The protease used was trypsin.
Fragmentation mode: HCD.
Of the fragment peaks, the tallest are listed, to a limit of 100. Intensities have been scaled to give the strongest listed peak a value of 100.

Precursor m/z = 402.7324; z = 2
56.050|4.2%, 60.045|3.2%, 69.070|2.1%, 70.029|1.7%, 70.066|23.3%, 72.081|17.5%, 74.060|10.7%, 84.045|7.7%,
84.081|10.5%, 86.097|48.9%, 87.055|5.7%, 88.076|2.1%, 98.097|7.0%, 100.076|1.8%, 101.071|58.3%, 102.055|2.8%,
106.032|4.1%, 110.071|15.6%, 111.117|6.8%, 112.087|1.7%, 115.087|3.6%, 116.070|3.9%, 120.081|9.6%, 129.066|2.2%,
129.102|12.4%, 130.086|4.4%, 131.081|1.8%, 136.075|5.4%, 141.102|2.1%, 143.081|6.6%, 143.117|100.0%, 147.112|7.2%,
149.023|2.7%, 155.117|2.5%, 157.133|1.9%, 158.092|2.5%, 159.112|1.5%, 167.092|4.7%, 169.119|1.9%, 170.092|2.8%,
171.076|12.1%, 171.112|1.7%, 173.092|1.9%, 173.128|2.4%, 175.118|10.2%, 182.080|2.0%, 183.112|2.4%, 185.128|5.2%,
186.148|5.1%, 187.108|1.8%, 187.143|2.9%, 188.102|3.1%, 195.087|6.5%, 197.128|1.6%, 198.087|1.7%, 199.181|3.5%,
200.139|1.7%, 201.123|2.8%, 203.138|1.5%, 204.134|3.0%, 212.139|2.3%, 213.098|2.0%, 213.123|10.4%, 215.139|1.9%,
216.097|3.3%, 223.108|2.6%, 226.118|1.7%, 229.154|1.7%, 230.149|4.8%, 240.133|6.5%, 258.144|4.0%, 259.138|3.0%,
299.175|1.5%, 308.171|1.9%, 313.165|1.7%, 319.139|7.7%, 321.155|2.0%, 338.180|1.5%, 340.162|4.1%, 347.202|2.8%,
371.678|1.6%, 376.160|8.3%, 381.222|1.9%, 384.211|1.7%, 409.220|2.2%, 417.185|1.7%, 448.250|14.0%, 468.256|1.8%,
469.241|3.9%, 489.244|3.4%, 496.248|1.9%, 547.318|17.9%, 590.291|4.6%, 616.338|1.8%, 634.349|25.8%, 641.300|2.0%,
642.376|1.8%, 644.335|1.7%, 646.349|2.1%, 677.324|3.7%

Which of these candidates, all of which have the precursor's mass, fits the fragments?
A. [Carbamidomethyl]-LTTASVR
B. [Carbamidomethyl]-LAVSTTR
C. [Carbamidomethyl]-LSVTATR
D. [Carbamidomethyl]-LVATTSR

Option: C; peptide: [Carbamidomethyl]-LSVTATR.

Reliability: fairly high
Assignments: 175.118 [y1+], 347.202 [y3+], 448.250 [y4+], 547.318 [y5+], 634.349 [y6+], 171.112 [b1+], 258.144 [b2+], 158.092 [y1-NH3+], 259.138 [y2-NH3+], 616.338 [y6-H2O+], 240.133 [b2-H2O+], 143.117 [a1+], 230.149 [a2+], 60.045 [imm S], 72.081 [imm V], 74.060 [imm T], 86.097 [imm L/I], 112.087 [imm R-NH3]